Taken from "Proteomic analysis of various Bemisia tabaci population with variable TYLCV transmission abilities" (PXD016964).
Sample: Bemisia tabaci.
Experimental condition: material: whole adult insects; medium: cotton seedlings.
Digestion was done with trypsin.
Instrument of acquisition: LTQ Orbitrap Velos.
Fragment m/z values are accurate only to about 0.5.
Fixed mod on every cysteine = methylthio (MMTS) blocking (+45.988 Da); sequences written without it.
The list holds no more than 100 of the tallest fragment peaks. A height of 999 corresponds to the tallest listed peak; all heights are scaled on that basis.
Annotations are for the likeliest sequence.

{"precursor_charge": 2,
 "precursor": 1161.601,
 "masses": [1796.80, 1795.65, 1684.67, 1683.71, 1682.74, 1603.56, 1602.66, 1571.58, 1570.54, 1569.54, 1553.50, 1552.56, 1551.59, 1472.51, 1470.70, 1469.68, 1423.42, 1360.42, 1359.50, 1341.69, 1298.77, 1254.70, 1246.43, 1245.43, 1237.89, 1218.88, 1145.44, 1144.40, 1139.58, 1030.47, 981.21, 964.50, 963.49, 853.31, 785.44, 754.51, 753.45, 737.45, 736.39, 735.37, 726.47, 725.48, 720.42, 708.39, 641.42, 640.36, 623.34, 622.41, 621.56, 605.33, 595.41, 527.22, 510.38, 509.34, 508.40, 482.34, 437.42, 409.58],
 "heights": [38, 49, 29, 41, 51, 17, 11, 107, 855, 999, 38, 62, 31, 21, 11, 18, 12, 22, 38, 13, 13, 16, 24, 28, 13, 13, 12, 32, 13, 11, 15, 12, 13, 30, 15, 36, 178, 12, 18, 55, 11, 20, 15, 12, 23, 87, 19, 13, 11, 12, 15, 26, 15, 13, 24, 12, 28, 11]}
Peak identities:
b5	527.22
b6	640.36
b6 iso1	641.42
a7	725.48
b7-H2O	735.37
b7	753.45
b7 iso1	754.51
y7	853.31
y9	1144.40
y9 iso1	1145.44
y10	1245.43
y10 iso1	1246.43
y11	1359.50
y11 iso1	1360.42
b13	1469.68
b13 iso1	1470.70
y12	1472.51
y13-H2O	1551.59
y13-NH3	1552.56
y13-NH3 iso1	1553.50
y13	1569.54
y13 iso1	1570.54
y14	1682.74
y14 iso1	1683.71
Best match: LADQVLIPLNTYQSQFNETK
How sure: 99%
Modifications: none; Chemical formula: C104H164N26O34; Bond coverage: 8 of 19; Source protein: Endophilin-A (BEMITA_LOCUS7260, A0A9P0AAH4); Protein positions: 44-63; Species: Bemisia tabaci; Order not fixed by the main ion series: L1-V5, Y12-Q13, S14-K20